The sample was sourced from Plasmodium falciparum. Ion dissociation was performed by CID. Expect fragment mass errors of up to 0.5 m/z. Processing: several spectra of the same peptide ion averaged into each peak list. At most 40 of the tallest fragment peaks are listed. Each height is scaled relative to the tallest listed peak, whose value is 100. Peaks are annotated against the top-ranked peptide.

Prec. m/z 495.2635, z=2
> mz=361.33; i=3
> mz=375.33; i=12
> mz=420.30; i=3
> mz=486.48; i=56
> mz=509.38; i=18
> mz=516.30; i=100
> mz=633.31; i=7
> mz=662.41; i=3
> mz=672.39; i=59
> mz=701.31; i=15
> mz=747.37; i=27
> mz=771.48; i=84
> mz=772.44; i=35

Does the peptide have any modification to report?
Yes, the peptide has oxidation on M2.

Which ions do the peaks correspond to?
516.30 y6 | 672.39 y8 +GV | 771.48 y9 +V | 375.33 b4 | 701.31 b8 | 486.48 prec-H2O++ | 772.44 y9 13C

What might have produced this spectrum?
AM[Oxidation]VGVVGAGGR, very high, 99%

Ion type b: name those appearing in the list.
b4 and b8.

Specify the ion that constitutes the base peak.
At m/z 516.30: y6, corresponding to the last 6 residues (VGAGGR), charge 1+.

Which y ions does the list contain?
y6, y8 and y9.

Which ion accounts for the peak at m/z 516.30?
That's y6 at m/z 516.30, in other words the last 6 residues (VGAGGR), charge 1+.